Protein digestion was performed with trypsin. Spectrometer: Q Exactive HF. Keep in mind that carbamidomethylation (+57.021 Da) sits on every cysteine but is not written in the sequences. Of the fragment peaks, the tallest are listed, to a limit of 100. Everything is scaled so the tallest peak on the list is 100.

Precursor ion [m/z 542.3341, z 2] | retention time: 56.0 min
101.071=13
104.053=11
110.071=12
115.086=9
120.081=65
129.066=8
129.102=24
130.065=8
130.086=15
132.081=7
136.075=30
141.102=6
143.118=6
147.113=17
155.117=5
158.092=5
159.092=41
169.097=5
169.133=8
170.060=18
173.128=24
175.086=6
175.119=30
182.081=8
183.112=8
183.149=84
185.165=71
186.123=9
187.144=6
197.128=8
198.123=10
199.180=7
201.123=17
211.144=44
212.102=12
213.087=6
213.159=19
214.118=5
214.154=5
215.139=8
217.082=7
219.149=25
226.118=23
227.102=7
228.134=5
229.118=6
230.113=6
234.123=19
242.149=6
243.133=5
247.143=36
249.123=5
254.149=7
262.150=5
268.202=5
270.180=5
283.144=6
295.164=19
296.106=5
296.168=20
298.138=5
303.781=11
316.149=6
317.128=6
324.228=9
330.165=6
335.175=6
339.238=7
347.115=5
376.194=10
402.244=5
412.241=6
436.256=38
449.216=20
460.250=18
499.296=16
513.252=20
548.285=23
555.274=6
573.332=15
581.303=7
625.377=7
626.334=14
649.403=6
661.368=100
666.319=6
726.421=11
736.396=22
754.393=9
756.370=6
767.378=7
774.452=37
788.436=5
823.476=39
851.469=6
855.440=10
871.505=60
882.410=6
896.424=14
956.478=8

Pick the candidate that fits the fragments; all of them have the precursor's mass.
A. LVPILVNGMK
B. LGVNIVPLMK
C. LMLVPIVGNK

Option A, LVPILVNGMK.

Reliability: 99%
Matched peaks: immonium M 104.053 | y1-H2O+ 129.102 | y1-NH3+ 130.086 | y1+ 147.113 | a2+ 185.165 | b2+ 213.159 | PIL internal 324.228 | y3+ 335.175 | y8++ 436.256 | y4+ 449.216 | y5+ 548.285 | y6+ 661.368 | y7+ 774.452 | y8+ 871.505
Another precursor seems to contribute: NFPNLPNLR/2 at m/z 542.80, with y1+ 175.119 | y3+ 402.244 | y4+ 499.296 | y6+ 726.421 | y7+ 823.476